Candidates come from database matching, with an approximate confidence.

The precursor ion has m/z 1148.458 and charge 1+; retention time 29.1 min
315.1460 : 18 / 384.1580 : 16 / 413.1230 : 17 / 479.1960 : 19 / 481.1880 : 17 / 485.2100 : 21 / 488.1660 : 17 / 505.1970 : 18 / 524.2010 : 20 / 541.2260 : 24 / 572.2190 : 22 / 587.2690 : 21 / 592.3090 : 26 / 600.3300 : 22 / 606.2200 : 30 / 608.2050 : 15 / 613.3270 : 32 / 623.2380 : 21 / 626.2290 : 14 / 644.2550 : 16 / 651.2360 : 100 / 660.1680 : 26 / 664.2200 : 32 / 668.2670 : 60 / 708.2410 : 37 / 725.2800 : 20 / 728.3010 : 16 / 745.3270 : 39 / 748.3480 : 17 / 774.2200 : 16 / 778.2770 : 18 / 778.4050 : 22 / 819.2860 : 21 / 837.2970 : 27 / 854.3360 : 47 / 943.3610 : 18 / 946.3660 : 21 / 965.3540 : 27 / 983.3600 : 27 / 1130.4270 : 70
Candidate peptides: {"QFDNYGEEF": 0.90}
Molecular formula: C52H65N11O19 | Calculated mass: 1147.4458 Da | Intensity explained: 46% | Cleavages seen: 5 of 8 | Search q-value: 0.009 | Protein match: ATP-dependent RNA helicase DDX1 (DDX1, Q92499) | Organism: Homo sapiens | Measured neutral mass: 1147.451 Da
Fragment assignments: 481.19 is y(4); 488.17 is b(4)-NH3; 505.20 is b(4); 626.23 is y(5)-H2O; 644.26 is y(5); 651.24 is b(5)-NH3; 668.27 is b(5); 708.24 is b(6)-NH3; 725.28 is b(6); 837.30 is b(7)-NH3; 854.34 is b(7); 965.35 is b(8)-H2O; 983.36 is b(8); 1130.43 is precursor-H2O

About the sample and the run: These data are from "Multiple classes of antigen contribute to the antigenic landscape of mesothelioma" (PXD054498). Organism(s): Homo sapiens. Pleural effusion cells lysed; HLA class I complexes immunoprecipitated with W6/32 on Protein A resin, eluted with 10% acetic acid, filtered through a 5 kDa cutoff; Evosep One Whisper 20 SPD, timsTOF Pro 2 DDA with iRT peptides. Sample conditions: material: pleural effusion cells; clinical group: epithelioid malignant pleural mesothelioma; extract: HLA class I peptides (W6/32 immunoprecipitation). Protease digestion: not performed. Measured on Bruker Daltonics timsTOF series.